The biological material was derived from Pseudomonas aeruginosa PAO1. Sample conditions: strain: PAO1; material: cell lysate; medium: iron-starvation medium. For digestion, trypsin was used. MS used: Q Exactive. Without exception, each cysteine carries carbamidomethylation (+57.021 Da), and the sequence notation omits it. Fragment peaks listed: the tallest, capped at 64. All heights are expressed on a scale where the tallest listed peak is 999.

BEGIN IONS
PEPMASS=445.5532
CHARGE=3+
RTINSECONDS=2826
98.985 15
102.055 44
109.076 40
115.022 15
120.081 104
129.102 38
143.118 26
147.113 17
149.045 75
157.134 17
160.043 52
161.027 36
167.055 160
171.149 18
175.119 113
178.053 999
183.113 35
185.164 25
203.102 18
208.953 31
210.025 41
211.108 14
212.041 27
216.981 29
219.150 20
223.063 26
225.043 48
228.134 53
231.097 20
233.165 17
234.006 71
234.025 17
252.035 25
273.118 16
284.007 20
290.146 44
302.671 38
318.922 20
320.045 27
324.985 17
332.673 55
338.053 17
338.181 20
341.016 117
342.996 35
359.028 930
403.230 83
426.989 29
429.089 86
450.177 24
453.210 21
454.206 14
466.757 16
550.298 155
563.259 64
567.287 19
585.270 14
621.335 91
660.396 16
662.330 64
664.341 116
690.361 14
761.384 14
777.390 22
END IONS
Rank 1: NNKNNEAFIDR
Match confidence: 0.90
Formula: C55H87N19O20 | Bonds covered: 6 of 10 | Source protein: PrkA AAA domain-containing protein (PA0588, Q9I5U9) | Position in protein: 309-319 | Organism: Pseudomonas aeruginosa
Peak labels: 102.055 imm. E, 120.081 imm. F, 175.119 y1, 273.118 y2-17, 290.146 y2, 403.230 y3, 454.206 b4-17, 550.298 y4, 585.270 b5, 621.335 y5